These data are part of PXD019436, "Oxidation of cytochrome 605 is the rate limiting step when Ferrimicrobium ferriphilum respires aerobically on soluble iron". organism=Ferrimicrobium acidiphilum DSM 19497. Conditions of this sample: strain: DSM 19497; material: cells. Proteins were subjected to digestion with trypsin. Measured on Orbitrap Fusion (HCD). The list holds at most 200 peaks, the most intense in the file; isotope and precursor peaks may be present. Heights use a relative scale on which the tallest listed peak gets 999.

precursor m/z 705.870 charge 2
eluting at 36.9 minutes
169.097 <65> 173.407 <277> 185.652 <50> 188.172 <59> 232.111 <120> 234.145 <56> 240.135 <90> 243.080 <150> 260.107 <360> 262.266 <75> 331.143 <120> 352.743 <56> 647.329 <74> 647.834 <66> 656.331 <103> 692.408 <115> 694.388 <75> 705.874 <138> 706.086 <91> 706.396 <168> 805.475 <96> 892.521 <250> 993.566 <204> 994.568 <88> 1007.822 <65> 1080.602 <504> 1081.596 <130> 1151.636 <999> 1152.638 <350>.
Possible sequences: {"VC(+57.02)ASTSLTMLISK": "99%"}
Mods: carbamidomethylation on C2 | Molecular formula: C59H107N15O20S2 | Intensity explained: 73% | Cleavages seen: 8 of 12 | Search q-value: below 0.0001 | Source protein: Acyl-CoA dehydrogenase (acdA3, A0A0D8FWK1)
Peak assignments:
y11 1151.636
y10 1080.602
b2 260.107
y11 isotope 1152.638
y8 892.521
y9 993.566
precursor++ 705.874
a2 232.111
b3 331.143
y6 692.408
y12++ 656.331
y7 805.475
y9 isotope 994.568
y12-H2O++ 647.329
y12-H2O++ isotope 647.834
y2 234.145